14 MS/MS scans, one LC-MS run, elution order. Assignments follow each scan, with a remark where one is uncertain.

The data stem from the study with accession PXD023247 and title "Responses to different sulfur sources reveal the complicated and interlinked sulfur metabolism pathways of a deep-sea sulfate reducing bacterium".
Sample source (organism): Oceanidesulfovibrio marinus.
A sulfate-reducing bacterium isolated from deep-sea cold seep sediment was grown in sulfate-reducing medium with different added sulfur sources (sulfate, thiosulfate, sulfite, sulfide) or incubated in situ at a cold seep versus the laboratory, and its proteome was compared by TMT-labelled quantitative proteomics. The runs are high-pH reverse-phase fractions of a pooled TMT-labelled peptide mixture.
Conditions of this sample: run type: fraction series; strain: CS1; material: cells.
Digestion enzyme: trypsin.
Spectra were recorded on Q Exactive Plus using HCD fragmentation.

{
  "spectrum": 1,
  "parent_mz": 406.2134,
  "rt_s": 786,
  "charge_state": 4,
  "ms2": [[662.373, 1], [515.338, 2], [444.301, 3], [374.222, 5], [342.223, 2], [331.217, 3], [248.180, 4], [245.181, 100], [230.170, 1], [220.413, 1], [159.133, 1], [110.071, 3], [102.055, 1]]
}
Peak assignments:
331.217 → b1 +(+229.16)-T
444.301 → b2 +L
515.338 → b3 +A
662.373 → y6-CH4SO
102.055 → imm(E)
110.071 → imm(H)
230.170 → intact tag
Top candidate: (+229.16)-TLAEDHGM(+15.99)LRPH (0.25); else something unlisted (0.75)
Measured neutral mass: 1620.824 Da

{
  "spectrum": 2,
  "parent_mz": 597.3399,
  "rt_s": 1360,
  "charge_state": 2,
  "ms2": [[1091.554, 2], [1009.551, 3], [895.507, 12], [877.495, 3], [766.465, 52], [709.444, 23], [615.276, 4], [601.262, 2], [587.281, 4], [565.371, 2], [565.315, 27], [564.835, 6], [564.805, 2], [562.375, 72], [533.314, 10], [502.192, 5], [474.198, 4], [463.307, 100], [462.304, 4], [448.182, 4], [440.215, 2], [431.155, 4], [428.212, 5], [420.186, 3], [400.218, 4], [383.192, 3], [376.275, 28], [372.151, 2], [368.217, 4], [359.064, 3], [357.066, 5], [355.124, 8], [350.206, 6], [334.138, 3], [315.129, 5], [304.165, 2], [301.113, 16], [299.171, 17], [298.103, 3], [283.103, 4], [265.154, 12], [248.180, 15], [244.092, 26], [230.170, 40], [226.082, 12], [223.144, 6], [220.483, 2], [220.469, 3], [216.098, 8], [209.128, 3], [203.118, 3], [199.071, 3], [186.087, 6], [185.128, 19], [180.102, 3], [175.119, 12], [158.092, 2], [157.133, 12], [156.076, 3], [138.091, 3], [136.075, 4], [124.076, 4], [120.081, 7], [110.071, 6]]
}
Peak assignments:
376.275 → y1 +K(+229.16)
463.307 → y2 +S
562.375 → y3 +V
709.444 → y4 +F
766.465 → y5 +G
895.507 → y6 +E
1009.551 → y7 +N
185.128 → b2 +LA
299.171 → b3 +N
428.212 → b4 +E
877.495 → y6-H2O
615.276 → b6-NH3
157.133 → a2
400.218 → a4
158.092 → AN-CO internal
186.087 → AN internal
216.098 → NE-CO internal
226.082 → NE-H2O internal
244.092 → NE internal
283.103 → NEG-H2O internal
301.113 → NEG internal
304.165 → GFV internal
315.129 → ANE internal
334.138 → EGF internal
372.151 → ANEG internal
448.182 → NEGF internal
120.081 → imm(F)
230.170 → intact tag
Top candidate: LANEGFVSK(+229.16) (0.99)
Elemental formula: C51[13C]4H89N12[15N]O16
Backbone bonds with an ion: 7 of 8
Measured neutral mass: 1192.665 Da

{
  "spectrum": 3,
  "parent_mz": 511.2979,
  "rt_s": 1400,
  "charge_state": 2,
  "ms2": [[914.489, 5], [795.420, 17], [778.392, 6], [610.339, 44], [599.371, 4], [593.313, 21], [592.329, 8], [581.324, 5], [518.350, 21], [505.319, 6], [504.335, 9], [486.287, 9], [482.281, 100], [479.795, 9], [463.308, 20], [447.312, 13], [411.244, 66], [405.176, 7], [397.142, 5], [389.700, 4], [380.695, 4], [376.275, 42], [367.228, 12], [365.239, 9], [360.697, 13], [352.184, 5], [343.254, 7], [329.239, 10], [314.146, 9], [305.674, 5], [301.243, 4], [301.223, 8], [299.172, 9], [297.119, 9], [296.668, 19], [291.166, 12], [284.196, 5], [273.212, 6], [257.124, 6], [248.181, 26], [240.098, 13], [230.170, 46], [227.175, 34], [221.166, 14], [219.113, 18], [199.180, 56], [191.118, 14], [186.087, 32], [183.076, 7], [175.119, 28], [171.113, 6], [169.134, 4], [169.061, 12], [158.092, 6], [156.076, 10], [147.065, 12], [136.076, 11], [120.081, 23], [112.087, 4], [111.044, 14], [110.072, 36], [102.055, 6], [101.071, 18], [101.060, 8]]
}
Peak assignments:
376.275 → y1 +K(+229.16)
447.312 → y2 +A
518.350 → y3 +A
219.113 → b2 +FA
405.176 → b4 +AD
191.118 → a2
120.081 → imm(F)
230.170 → intact tag
Top candidate: FAADVAAK(+229.16) (0.80); else something unlisted (0.20)
Measured neutral mass: 1020.581 Da

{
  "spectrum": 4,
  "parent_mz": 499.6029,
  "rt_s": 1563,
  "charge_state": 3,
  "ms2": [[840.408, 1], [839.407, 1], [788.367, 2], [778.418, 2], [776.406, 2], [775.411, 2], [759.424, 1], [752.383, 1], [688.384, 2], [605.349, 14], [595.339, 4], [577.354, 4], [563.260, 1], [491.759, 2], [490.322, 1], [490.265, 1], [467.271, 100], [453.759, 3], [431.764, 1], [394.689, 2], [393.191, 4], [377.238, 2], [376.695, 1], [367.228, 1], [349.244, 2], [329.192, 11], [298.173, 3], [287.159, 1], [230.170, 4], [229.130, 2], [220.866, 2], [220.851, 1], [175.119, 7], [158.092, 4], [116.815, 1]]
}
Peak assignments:
175.119 → y1 +R
563.260 → y4 +EMQ
788.367 → y6 +PQ
394.689 → y6^2+
367.228 → b1 +(+229.16)-H
595.339 → b3 +ID
298.173 → b3^2+
467.271 → b6^2+ +LPQ
158.092 → y1-NH3
230.170 → intact tag
Top candidate: (+229.16)-HIDLPQEMQR isolated at M+1 (0.95)
Elemental formula: C61[13C]4H107N18[15N]O19S
Backbone bonds with an ion: 5 of 9
Measured neutral mass: 1495.787 Da (M+1 peak)

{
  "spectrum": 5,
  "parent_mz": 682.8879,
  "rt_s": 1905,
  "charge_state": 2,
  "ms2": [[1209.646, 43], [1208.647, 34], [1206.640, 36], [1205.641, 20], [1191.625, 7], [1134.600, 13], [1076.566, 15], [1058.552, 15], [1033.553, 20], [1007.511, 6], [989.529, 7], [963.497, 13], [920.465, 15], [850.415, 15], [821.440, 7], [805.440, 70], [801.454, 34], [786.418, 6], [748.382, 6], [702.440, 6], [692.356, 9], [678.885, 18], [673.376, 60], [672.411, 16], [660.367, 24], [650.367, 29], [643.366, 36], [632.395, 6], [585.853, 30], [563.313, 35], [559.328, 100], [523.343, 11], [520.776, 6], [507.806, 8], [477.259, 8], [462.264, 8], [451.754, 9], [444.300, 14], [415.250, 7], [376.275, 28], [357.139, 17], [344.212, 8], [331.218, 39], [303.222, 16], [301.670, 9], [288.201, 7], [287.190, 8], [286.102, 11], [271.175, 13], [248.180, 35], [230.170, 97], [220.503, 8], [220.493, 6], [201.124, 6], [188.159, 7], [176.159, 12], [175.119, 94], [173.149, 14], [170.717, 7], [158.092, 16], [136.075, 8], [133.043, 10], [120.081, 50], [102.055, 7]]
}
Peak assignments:
175.119 → y1 +R
288.201 → y2 +I
462.264 → y4 +SS
563.313 → y5 +T
692.356 → y6 +E
805.440 → y7 +L
920.465 → y8 +D
1033.553 → y9 +I
331.218 → b1 +(+229.16)-T
444.300 → b2 +I
559.328 → b3 +D
672.411 → b4 +L
801.454 → b5 +E
989.529 → b7 +TS
1076.566 → b8 +S
158.092 → y1-NH3
271.175 → y2-NH3
1058.552 → b8-H2O
303.222 → a1
673.376 → precursor-H2O^2+
201.124 → SI internal
102.055 → imm(E)
230.170 → intact tag
Top candidate: (+229.16)-TIDLETSSIR isolated at M+1 (0.99)
Elemental formula: C55[13C]4H103N14[15N]O21
Backbone bonds with an ion: 9 of 9
Measured neutral mass: 1363.761 Da (M+1 peak)

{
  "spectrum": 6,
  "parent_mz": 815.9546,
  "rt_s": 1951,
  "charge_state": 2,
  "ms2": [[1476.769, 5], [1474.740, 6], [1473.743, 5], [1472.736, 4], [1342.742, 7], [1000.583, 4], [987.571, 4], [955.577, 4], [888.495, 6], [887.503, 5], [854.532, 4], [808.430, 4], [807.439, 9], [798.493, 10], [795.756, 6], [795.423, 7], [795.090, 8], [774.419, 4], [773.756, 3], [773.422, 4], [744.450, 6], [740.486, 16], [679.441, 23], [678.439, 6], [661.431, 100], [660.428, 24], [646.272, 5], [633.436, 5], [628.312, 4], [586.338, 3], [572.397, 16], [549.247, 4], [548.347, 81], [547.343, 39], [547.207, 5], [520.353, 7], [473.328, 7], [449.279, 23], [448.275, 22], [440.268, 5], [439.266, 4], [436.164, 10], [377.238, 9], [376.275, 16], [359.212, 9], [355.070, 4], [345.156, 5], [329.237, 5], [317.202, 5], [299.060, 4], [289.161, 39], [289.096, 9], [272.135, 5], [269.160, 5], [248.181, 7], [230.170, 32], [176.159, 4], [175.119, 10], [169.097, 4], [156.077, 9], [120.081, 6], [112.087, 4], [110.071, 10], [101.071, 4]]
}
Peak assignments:
175.119 → y1 +R
289.161 → y2 +N
359.212 → b1 +(+229.16)-E
586.338 → b3 +IN
774.419 → b5 +ST
887.503 → b6 +I
1000.583 → b7 +I
1342.742 → b10 +QVN(+0.98)
272.135 → y2-NH3
807.439 → precursor-NH3^2+
101.071 → imm(Q)
112.087 → imm(R-NH3)
230.170 → intact tag
Top candidate: (+229.16)-EINSTIIQVN(+0.98)NR (0.75); else something unlisted (0.25)
Measured neutral mass: 1629.895 Da

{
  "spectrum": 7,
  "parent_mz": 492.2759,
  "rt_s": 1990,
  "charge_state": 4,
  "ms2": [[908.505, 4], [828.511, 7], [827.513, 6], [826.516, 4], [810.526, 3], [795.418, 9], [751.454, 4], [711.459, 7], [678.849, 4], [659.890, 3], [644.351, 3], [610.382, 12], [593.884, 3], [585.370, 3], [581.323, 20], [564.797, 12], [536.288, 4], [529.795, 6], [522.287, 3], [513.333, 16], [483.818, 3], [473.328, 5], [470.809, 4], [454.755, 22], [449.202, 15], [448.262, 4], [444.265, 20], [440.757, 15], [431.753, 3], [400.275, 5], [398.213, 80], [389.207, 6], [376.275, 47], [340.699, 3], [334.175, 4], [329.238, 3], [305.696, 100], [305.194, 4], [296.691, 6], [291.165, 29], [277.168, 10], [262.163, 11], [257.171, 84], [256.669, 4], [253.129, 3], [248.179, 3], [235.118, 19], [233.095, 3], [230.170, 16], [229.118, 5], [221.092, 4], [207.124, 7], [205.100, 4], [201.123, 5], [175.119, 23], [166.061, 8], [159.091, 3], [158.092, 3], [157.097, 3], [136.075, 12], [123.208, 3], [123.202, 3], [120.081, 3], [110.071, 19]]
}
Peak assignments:
376.275 → y1 +K(+229.16)
513.333 → y2 +H
257.171 → y2^2+
610.382 → y3 +P
305.696 → y3^2+
448.262 → y6^2+ +GID
529.795 → y7^2+ +Y
329.238 → b1 +(+229.16)-V
444.265 → b2 +N(+0.98)
581.323 → b3 +H
291.165 → b3^2+
340.699 → b4^2+ +V
795.418 → b5 +D
398.213 → b5^2+
908.505 → b6 +I
454.755 → b6^2+
536.288 → b7^2+ +Y
564.797 → b8^2+ +G
678.849 → b10^2+ +ID
389.207 → b5-H2O^2+
201.123 → DI-CO internal
207.124 → PH-CO internal
221.092 → YG internal
229.118 → DI internal
235.118 → PH internal
334.175 → IYG internal
449.202 → DIYG internal
110.071 → imm(H)
136.075 → imm(Y)
230.170 → intact tag
Top candidate: (+229.16)-VN(+0.98)HVDIYGIDPHK(+229.16) (0.99)
Elemental formula: C84[13C]8H142N20[15N]2O25
Backbone bonds with an ion: 11 of 12
Measured neutral mass: 1965.074 Da

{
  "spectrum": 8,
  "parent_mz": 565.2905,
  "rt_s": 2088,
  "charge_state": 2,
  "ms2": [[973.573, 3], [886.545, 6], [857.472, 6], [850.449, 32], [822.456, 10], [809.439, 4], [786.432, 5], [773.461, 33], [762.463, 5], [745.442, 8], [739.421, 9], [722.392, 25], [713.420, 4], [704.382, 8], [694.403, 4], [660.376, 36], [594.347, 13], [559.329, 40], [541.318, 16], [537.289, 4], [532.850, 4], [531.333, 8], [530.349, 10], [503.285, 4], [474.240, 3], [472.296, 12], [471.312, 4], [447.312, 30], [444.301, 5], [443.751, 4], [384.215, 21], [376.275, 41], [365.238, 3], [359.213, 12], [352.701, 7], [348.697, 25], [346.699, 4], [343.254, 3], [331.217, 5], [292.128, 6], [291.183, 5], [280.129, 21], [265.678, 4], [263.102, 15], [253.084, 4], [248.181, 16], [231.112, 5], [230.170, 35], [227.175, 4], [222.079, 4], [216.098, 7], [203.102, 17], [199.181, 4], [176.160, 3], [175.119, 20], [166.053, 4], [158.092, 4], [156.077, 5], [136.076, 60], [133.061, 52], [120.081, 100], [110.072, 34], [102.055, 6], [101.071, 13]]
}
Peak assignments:
133.061 → y1 +N
280.129 → y2 +F
359.213 → b1 +(+229.16)-E
472.296 → b2 +L
559.329 → b3 +S
722.392 → b4 +Y
850.449 → b5 +Q
263.102 → y2-NH3
541.318 → b3-H2O
704.382 → b4-H2O
331.217 → a1
444.301 → a2
531.333 → a3
822.456 → a5
292.128 → YQ internal
101.071 → imm(Q)
102.055 → imm(E)
120.081 → imm(F)
136.076 → imm(Y)
230.170 → intact tag
Top candidate: (+229.16)-ELSYQFN (0.98)
Elemental formula: C49[13C]4H77N10[15N]O16
Backbone bonds with an ion: 6 of 6
Measured neutral mass: 1128.566 Da

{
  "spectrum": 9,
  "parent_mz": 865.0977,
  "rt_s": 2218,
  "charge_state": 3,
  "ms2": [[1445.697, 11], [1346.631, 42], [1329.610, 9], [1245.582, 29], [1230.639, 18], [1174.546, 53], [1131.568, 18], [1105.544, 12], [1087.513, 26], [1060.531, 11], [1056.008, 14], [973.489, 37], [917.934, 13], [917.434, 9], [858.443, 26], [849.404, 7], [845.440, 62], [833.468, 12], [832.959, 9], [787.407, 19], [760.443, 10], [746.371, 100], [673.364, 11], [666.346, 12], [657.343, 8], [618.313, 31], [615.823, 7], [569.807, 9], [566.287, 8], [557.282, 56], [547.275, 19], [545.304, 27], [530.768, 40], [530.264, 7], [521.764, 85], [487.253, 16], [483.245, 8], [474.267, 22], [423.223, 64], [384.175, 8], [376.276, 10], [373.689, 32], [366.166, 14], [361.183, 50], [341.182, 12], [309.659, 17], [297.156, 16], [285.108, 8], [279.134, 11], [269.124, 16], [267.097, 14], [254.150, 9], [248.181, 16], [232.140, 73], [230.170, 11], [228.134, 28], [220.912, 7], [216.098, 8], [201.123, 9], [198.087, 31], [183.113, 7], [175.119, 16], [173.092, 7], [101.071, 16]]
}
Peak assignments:
175.119 → y1 +R
232.140 → y2 +G
361.183 → y3 +E
474.267 → y4 +L
545.304 → y5 +A
673.364 → y6 +Q
787.407 → y7 +N
858.443 → y8 +A
1087.513 → y10 +ND
1174.546 → y11 +S
1245.582 → y12 +A
1346.631 → y13 +T
1445.697 → y14 +V
1329.610 → y13-NH3
101.071 → imm(Q)
230.170 → intact tag
Top candidate: (+229.16)-DM(+15.99)AAQVQSAVTASNDANQALEGR isolated at M+1 (0.85); else something unlisted (0.15)
Elemental formula: C101[13C]4H175N32[15N]O41S
Backbone bonds with an ion: 13 of 22
Measured neutral mass: 2592.271 Da (M+1 peak)

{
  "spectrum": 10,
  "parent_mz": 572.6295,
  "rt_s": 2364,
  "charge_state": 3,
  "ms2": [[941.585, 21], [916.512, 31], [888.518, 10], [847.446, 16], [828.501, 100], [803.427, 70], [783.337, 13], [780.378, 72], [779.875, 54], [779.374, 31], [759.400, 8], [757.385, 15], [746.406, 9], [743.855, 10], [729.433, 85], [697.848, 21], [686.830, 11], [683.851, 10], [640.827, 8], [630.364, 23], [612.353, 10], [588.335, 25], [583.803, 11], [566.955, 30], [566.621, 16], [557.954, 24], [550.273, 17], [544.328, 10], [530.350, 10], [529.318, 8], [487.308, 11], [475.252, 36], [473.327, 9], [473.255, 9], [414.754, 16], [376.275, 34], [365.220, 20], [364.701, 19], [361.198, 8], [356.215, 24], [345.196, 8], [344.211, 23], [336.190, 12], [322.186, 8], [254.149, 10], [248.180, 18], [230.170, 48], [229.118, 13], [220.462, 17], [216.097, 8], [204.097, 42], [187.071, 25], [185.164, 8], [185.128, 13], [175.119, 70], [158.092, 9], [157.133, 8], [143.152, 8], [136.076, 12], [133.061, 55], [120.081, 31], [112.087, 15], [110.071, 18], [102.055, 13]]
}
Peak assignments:
175.119 → y1 +R
322.186 → y2 +F
550.273 → y4 +NN
686.830 → y12^2+
344.211 → b1 +(+229.16)-N
475.252 → b2 +M
588.335 → b3 +L
746.406 → b5 +TG
803.427 → b6 +G
916.512 → b7 +I
158.092 → y1-NH3
783.337 → y6-NH3
888.518 → a7
566.621 → precursor-H2O^3+
566.955 → precursor-NH3^3+
216.097 → TGG internal
112.087 → imm(R-NH3)
120.081 → imm(F)
230.170 → intact tag
Top candidate: (+229.16)-NMLTGGIVENNFR plus a sodium ion in place of a proton (+21.982 Da), site not determined (0.90)
Measured neutral mass: 1714.867 Da

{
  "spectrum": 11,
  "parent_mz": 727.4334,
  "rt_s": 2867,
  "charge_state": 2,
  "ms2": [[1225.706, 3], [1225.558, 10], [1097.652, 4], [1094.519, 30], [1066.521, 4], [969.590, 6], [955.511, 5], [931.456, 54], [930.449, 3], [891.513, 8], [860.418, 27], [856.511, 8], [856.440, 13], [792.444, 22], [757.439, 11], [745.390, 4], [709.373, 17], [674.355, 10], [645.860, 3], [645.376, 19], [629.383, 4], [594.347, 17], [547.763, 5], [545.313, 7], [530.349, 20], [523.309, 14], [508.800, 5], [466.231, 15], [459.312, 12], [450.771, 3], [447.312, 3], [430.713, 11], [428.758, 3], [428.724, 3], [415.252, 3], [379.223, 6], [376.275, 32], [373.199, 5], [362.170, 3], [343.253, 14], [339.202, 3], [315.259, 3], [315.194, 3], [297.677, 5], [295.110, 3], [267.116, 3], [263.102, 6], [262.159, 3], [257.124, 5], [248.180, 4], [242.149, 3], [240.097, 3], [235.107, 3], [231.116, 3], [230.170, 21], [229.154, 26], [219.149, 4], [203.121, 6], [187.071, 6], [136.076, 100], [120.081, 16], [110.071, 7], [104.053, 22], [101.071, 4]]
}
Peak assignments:
229.154 → y2 +PL
629.383 → b4
757.439 → b5 +Q
856.511 → b6 +V
969.590 → b7 +I
1097.652 → b8 +Q
1225.706 → b9 +Q
339.202 → y3-H2O
101.071 → imm(Q)
230.170 → intact tag
Top candidate: (+229.16)-ASLQQVIQQPL (0.85); else something unlisted (0.15)
Elemental formula: C62[13C]4H113N16[15N]O19
Backbone bonds with an ion: 6 of 10
Measured neutral mass: 1452.852 Da

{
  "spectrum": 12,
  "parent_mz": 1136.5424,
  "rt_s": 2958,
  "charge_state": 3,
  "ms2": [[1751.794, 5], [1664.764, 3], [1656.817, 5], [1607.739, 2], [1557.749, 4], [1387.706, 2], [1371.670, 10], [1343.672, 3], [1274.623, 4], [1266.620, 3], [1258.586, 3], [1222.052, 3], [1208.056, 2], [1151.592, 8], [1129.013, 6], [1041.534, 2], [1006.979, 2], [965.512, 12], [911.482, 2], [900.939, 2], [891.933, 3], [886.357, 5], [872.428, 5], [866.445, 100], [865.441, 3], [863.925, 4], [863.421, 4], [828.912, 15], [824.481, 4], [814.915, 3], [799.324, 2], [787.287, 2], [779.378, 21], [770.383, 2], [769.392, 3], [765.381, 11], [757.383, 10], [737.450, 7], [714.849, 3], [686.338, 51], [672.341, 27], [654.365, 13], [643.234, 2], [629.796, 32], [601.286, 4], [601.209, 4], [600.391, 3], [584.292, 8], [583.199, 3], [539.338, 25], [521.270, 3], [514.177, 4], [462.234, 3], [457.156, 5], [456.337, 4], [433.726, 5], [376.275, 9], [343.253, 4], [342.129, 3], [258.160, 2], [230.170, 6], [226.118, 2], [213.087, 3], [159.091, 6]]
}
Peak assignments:
376.275 → y1 +K(+229.16)
539.338 → y2 +Y
654.365 → y3 +D
769.392 → y4 +D
866.445 → y5 +P
433.726 → y5^2+
965.512 → y6 +V
1151.592 → y7 +W
1266.620 → y8 +D
1607.739 → y11 +PDE
1664.764 → y12 +G
1751.794 → y13 +S
343.253 → b1 +(+229.16)-L
456.337 → b2 +L
600.391 → b4 +GS
737.450 → b5 +H
824.481 → b6 +S
1041.534 → b8 +GC(+57.02)
521.270 → b8^2+
601.286 → b9^2+ +C(+57.02)
1258.586 → b10 +G
629.796 → b10^2+
1371.670 → b11 +I
686.338 → b11^2+
1557.749 → b12 +W
779.378 → b12^2+
1656.817 → b13 +V
828.912 → b13^2+
872.428 → b14^2+ +S
900.939 → b15^2+ +G
1006.979 → b17^2+ +PD
1129.013 → b19^2+ +ED
1222.052 → b20^2+ +W
863.421 → b14-H2O^2+
891.933 → b15-H2O^2+
1343.672 → a11
213.087 → PD internal
342.129 → PDE internal
457.156 → PDED internal
643.234 → PDEDW internal
159.091 → imm(W)
230.170 → intact tag
863.925 → b14-H2O^2+ isotope
Top candidate: (+229.16)-LLGSHSGC(+57.02)C(+57.02)GIWVSGPDEDWVPDDYK(+229.16) (0.99)
Elemental formula: C145[13C]8H225N35[15N]2O47S2
Backbone bonds with an ion: 22 of 25
Measured neutral mass: 3406.605 Da

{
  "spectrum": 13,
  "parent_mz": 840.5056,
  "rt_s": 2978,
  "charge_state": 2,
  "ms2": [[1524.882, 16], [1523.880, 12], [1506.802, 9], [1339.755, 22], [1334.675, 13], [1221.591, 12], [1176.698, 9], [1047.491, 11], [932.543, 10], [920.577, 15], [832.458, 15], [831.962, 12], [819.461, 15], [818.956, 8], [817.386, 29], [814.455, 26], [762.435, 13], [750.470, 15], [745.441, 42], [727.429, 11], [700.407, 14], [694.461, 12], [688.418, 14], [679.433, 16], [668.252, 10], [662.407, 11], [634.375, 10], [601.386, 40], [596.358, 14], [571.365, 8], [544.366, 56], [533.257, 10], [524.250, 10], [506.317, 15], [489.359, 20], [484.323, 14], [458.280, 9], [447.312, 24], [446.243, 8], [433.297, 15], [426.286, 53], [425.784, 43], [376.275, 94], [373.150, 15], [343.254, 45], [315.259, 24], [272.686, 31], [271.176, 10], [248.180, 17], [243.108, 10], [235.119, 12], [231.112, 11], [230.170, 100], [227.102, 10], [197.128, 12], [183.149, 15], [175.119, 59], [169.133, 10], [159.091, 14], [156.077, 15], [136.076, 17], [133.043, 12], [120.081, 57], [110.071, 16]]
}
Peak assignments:
376.275 → y1 +K(+229.16)
489.359 → y2 +I
343.254 → b1 +(+229.16)-I
506.317 → b2 +Y
634.375 → b4 +GA
762.435 → b5 +Q
819.461 → b6 +G
932.543 → b7 +L
315.259 → a1
136.076 → imm(Y)
159.091 → imm(W)
230.170 → intact tag
Top candidate: (+229.16)-IYGAQGLAWIK(+229.16) isolated at M+2 (0.90)
Elemental formula: C75[13C]8H130N16[15N]2O18
Backbone bonds with an ion: 8 of 10
Measured neutral mass: 1678.997 Da (M+2 peak)

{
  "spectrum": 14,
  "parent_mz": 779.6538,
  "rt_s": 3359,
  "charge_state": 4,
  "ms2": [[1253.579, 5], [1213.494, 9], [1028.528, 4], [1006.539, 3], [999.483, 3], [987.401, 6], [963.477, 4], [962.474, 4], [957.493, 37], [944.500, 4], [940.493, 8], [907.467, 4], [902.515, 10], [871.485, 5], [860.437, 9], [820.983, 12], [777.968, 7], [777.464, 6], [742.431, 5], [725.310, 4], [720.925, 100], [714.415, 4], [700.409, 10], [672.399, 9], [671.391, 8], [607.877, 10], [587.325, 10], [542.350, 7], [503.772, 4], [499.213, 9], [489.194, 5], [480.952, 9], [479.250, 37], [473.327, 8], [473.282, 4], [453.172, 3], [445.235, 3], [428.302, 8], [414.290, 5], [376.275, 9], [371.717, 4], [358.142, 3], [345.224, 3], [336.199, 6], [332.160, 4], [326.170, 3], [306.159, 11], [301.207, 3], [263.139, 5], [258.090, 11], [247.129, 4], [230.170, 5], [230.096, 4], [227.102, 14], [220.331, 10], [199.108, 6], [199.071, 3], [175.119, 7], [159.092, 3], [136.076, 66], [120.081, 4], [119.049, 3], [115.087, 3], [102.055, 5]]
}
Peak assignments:
376.275 → y1 +K(+229.16)
473.327 → y2 +P
428.302 → y5^2+ +ILR
607.877 → y8^2+ +MID
672.399 → y9^2+ +E
720.925 → y10^2+ +P
480.952 → y10^3+
777.464 → y11^2+ +L
820.983 → y12^2+ +S
902.515 → y13^2+ +Y
489.194 → b5
987.401 → b10
1213.494 → b12 +PE
102.055 → a1
199.108 → PT internal
227.102 → PE internal
263.139 → VY internal
326.170 → PEV internal
358.142 → PEM internal
499.213 → PTGQD internal
136.076 → imm(Y)
230.170 → intact tag
777.968 → y11^2+ isotope
Top candidate: EGSTNPTGQDPEVYSLPEMIDILRPK(+229.16) (0.99)
Elemental formula: C133[13C]4H220N33[15N]O46S
Backbone bonds with an ion: 12 of 25
Measured neutral mass: 3114.586 Da